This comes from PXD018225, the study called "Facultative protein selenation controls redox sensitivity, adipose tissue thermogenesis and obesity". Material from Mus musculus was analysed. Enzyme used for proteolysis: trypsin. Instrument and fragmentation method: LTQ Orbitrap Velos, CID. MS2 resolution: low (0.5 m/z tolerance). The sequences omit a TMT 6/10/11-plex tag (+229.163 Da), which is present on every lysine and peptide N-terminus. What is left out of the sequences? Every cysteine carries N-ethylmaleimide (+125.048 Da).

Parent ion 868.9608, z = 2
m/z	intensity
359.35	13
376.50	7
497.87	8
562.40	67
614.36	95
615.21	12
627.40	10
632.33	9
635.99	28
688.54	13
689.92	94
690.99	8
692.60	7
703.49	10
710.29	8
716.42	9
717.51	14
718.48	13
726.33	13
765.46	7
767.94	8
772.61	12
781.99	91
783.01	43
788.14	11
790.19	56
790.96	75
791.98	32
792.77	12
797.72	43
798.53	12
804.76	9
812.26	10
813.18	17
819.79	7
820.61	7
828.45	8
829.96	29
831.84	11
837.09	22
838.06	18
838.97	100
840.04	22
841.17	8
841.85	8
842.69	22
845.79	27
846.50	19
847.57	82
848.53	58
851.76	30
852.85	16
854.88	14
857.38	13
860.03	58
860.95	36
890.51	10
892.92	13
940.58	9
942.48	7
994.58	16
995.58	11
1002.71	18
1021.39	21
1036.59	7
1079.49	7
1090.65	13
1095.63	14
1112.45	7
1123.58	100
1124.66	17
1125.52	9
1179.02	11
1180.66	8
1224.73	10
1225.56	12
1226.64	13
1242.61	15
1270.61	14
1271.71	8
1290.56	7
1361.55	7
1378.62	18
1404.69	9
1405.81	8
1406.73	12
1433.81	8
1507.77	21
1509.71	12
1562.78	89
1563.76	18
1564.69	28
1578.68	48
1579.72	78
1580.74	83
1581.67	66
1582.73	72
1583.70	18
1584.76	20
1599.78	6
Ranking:
  EKMFEFYER (0.99)
Chemical formula: C75[13C]8H123N15[15N]2O21S
Theoretical neutral mass: 1735.9009 Da
Matched intensity: 35%
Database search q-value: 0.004
Assignments:
- b1+, 359.35
- b5++, 562.40
- y4+, 614.36
- y4+ iso1, 615.21
- a2+, 688.54
- y8++, 689.92
- b2+, 716.42
- y5-NH3+, 726.33
- b8++, 781.99
- b3+, 847.57
- precursor-H2O++, 860.03
- y6+, 890.51
- b4+, 994.58
- b4+ iso1, 995.58
- y7+, 1021.39
- b5+, 1123.58
- b5+ iso1, 1124.66
- b6+, 1270.61
- b6+ iso1, 1271.71
- y8-NH3+, 1361.55
- y8+, 1378.62
- b7+, 1433.81
- b8+, 1562.78
- b8+ iso1, 1563.76